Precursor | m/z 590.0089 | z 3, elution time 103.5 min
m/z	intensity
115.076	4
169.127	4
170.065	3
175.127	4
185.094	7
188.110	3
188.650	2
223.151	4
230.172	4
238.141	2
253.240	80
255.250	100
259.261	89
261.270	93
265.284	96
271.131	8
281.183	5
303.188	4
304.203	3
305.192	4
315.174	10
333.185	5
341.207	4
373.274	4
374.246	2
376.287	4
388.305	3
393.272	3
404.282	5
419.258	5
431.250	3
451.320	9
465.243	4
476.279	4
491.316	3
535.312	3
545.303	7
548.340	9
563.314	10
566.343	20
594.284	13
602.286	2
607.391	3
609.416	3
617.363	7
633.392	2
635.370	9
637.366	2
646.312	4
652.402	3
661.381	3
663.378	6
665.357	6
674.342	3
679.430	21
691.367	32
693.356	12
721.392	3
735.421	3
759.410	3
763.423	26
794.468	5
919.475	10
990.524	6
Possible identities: {"(+304.21)-NGSQIDAVLDK(+304.21)": 0.99}
PTMs: a TMTpro tag on the N-terminus and a TMTpro tag on K11; Monoisotopic mass: 1767.0024 Da; Error: +1.4 ppm; Cleavages seen: 9 of 10; Stretches of unproven order: I5-D6
Peaks accounted for:
b1	419.258
y1	451.320
b2	476.279
a3	535.312
b3-H2O	545.303
y2-H2O	548.340
b3	563.314
y2	566.343
a4	663.378
b4-NH3	674.342
y3	679.430
b4	691.367
b6	919.475
b7	990.524

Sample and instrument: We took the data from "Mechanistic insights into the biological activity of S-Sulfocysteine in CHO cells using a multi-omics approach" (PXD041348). This sample is of Cricetulus griseus origin. Experimental condition: run type: fraction series; strain: CHO-K1 GS; material: cells; extract: tryptic peptides, high pH reversed-phase fraction; fraction: fraction 2. Digestion protease: trypsin. Run on timsTOF Pro.